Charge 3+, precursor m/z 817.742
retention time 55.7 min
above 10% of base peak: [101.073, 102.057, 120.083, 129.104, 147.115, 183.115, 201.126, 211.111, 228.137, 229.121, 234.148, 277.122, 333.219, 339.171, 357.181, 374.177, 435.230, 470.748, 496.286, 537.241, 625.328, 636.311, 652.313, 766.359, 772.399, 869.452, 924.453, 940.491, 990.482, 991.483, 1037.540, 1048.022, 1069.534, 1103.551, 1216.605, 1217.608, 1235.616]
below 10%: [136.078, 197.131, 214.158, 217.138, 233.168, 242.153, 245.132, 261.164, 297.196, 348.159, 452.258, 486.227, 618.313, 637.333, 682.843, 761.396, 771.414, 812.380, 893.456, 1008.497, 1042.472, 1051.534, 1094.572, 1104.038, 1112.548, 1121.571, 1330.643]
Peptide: EVQINATHDLNFEAPFEYVSK
Match probability: 0.99
Modified residues: none | Formula: C111H163N27O36 | Calculated mass: 2450.1754 Da | Share of listed intensity explained: 84% | Bond coverage: 16 of 20 | Protein: UDP-N-acetylglucosamine 1-carboxyvinyltransferase (murA, A0AAW8R974) | Residues: 73-93 | Protein's organism: Carnobacterium divergens | Order taken from the database: E1-V2, N5-H8
Ions assigned: 869.452 is y7; 120.083 is immonium F; 339.171 is b3-H2O; 201.126 is a2; 435.230 is y7++; 940.491 is y8; 101.073 is immonium Q; 357.181 is b3; 1217.608 is b11-H2O; 1069.534 is y9; 211.111 is b2-H2O; 234.148 is y2; 991.483 is y17++; 129.104 is y1-H2O; 374.177 is int. PFE; 496.286 is y4; 229.121 is b2; 537.241 is int. PFEY; 277.122 is int. FE; 1048.022 is y18++; 772.399 is y6; 1235.616 is b11; 990.482 is b9-H2O; 1216.605 is y10; 147.115 is y1; 625.328 is y5; 333.219 is y3; 228.137 is int. VQ; 102.057 is a1; 636.311 is int. PFEYV; 470.748 is y8++; 245.132 is int. PF; 242.153 is int. QI; 217.138 is int. PF-CO; 1121.571 is b10; 452.258 is b4-H2O; 618.313 is b11++; 682.843 is b12-H2O++; 214.158 is int. QI-CO; 637.333 is b6-H2O; 893.456 is b8; 1330.643 is y11; 136.078 is immonium Y; 1008.497 is b9; 348.159 is int. FEA

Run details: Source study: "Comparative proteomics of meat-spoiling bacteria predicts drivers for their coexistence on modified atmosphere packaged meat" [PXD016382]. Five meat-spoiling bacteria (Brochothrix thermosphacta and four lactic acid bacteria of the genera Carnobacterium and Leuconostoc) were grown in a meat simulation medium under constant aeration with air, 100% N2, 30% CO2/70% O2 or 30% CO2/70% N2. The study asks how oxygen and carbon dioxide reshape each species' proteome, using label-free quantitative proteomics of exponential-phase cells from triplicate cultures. The sample: material: bacterial cells; medium: meat simulation medium; time: exponential growth phase. Proteins were digested with trypsin. Run on Q Exactive HF-X, fragmented with HCD.